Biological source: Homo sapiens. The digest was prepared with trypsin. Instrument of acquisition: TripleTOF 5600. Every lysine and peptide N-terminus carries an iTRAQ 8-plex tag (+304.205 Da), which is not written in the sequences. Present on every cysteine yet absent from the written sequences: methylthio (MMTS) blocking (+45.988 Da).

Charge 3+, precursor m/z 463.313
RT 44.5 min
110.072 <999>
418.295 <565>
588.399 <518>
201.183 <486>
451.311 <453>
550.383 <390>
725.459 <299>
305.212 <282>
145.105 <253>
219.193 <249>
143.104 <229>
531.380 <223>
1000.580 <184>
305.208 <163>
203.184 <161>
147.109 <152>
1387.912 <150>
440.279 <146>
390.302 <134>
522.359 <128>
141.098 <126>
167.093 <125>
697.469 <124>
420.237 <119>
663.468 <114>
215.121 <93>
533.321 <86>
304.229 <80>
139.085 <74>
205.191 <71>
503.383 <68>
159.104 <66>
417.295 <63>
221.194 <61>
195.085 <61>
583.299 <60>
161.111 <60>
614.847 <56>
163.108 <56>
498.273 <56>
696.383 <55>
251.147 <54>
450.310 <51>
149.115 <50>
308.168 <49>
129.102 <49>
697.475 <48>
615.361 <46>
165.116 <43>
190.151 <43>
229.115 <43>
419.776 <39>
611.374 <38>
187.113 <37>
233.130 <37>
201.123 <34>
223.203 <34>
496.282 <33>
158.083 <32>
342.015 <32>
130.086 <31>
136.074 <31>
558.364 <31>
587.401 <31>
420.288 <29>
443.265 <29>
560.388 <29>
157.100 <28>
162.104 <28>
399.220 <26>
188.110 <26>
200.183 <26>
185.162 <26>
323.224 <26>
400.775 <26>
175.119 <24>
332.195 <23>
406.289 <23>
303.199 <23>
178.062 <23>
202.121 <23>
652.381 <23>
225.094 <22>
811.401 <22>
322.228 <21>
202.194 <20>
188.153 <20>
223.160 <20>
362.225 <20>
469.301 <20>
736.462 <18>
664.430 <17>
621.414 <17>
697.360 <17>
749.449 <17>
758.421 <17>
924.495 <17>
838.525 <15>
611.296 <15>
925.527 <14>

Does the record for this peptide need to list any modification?
No, none to report.

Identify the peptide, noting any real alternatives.
LLGHLVK
Confidence in the match: 99%

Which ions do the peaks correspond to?
110.072 = immonium H, 167.093 = int GH-CO, 195.085 = int GH, 251.147 = int HL, 305.212 = tag ion, 308.168 = int LGH, 390.302 = a1, 418.295 = b1, 419.776 = b5 2+, 451.311 = y1, 469.301 = b6 2+, 503.383 = a2, 531.380 = b2, 550.383 = y2, 588.399 = b3, 663.468 = y3, 725.459 = b4, 1387.912 = precursor

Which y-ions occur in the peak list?
y1, y2 and y3.

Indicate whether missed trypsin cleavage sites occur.
None present.

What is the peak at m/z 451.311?
For m/z 451.311, the assignment is y1: the last residue (K), charge 1+.

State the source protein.
Aspartate--tRNA ligase, cytoplasmic (DARS1, P14868), residues 375 to 381.